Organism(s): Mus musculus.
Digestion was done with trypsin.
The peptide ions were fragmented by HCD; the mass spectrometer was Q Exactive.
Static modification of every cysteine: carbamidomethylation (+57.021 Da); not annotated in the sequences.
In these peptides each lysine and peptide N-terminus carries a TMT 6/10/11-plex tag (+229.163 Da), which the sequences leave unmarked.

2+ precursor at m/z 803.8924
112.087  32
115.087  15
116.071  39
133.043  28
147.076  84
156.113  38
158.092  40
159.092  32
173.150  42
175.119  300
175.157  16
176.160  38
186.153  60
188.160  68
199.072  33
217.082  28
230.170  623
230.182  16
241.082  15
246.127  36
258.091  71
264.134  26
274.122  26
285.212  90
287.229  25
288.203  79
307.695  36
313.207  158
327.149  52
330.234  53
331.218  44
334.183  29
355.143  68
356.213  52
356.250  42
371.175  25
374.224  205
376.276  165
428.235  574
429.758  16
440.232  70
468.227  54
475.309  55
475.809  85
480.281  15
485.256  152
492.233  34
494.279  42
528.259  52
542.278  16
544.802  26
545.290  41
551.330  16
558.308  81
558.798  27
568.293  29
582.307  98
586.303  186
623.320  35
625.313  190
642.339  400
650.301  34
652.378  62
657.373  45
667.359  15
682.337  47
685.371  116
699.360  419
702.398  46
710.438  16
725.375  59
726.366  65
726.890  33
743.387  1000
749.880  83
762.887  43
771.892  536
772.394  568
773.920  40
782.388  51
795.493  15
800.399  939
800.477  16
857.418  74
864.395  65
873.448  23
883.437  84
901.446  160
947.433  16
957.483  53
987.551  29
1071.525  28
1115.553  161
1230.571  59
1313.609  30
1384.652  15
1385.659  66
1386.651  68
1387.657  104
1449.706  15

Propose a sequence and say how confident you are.
M(ox)DGTVDTPPCLR
How sure: almost certain

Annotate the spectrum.
y(1)+ = 175.119, y(2)+ = 288.203, y(4)+ = 545.290, y(5)+ = 642.339, y(6)+ = 743.387, y(8)+ = 957.483, y(10)+ = 1115.553, y(11)+ = 1230.571, b(2)+ = 492.233, b(4)+ = 650.301, b(6)+ = 864.395, y(1)-NH3+ = 158.092, y(4)-NH3+ = 528.259, y(5)-NH3+ = 625.313, y(6)-H2O+ = 725.375, y(6)-NH3+ = 726.366, b(2)-CH4SO+ = 428.235, b(3)-CH4SO+ = 485.256, b(4)-CH4SO+ = 586.303, b(5)-CH4SO+ = 685.371, b(6)-CH4SO+ = 800.399, b(7)-CH4SO+ = 901.446, b(7)-H2O+ = 947.433, p-CH4SO++ = 771.892, int PPC = 355.143, int PCL = 371.175, int PPCL = 468.227, imm. R-NH3 = 112.087, imm. C(cam) = 133.043, whole tag = 230.170, p-CH4SO++ isotope = 772.394

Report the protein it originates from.
Ryanodine receptor 1 (Ryr1, E9PZQ0), residues 1261 to 1272.